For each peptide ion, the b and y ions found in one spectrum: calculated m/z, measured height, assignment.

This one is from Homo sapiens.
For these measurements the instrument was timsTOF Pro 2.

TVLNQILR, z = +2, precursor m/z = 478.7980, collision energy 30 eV
288.203	19	y2
401.287	38	y3
529.346	35	y4
643.389	100	y5
669.393	13	b6
756.473	67	y6
855.541	11	y7

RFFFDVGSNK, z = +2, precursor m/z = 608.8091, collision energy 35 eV
405.209	60	y4
451.245	39	b3
504.278	80	y5
598.314	62	b4
619.305	85	y6
713.341	100	b5
766.373	46	y7
812.409	44	b6
869.430	66	b7
913.441	21	y8
956.462	21	b8
1070.505	28	b9

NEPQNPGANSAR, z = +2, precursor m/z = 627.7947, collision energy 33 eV
447.231	61	y4
469.204	65	b4
518.268	64	y5
575.290	39	y6
583.247	49	b5
672.342	100	y7
786.385	63	y8
914.444	48	y9
1009.433	36	b10
1011.497	50	y10
1140.539	42	y11

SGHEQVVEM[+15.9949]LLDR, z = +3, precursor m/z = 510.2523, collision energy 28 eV
282.120	81	b3
369.182	86	b7 2+
396.700	66	y6 2+
403.230	61	y3
411.162	54	b4
507.221	100	b9 2+
516.314	75	y4
539.221	72	b5
638.289	75	b6
663.349	28	y5
737.358	48	b7
792.392	46	y6
866.400	47	b8
891.460	46	y7
1013.436	48	b9